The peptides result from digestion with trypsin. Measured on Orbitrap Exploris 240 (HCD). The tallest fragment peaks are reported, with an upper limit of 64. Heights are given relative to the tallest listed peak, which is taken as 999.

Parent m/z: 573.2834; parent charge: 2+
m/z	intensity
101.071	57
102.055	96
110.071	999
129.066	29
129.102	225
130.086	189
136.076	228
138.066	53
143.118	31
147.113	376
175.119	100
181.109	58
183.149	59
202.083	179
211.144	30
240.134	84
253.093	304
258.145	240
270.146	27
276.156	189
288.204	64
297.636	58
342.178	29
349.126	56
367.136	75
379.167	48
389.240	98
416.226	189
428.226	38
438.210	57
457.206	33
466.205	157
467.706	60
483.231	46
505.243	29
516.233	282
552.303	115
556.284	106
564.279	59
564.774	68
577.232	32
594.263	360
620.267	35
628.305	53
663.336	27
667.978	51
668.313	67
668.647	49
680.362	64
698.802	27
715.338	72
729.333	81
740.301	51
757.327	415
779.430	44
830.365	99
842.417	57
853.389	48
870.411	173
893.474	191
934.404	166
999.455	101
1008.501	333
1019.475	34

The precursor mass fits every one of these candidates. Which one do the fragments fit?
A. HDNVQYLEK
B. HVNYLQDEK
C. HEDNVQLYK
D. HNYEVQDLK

Candidate A. Compare the matched b and y ions: 17 for A, 5 for B, 3 for C and 3 for D.

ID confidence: 0.99
Explained peaks: [(101.071, "imm Q"), (102.055, "imm E"), (110.071, "imm H"), (129.102, "y1-H2O"), (130.086, "y1-NH3"), (136.076, "imm Y"), (147.113, "y1"), (253.093, "b2"), (258.145, "y2-H2O"), (276.156, "y2"), (297.636, "b5²⁺"), (342.178, "internal-NVQ"), (349.126, "b3-H2O"), (367.136, "b3"), (379.167, "b6²⁺"), (389.240, "y3"), (438.210, "a4"), (457.206, "internal-DNVQ"), (466.205, "b4"), (505.243, "internal-NVQY"), (552.303, "y4"), (564.279, "precursor-H2O²⁺"), (564.774, "precursor-NH3²⁺"), (577.232, "b5-NH3"), (594.263, "b5"), (663.336, "y5-NH3"), (680.362, "y5"), (729.333, "a6"), (740.301, "b6-NH3"), (757.327, "b6"), (779.430, "y6"), (842.417, "a7"), (853.389, "b7-NH3"), (870.411, "b7"), (893.474, "y7"), (999.455, "b8"), (1008.501, "y8")]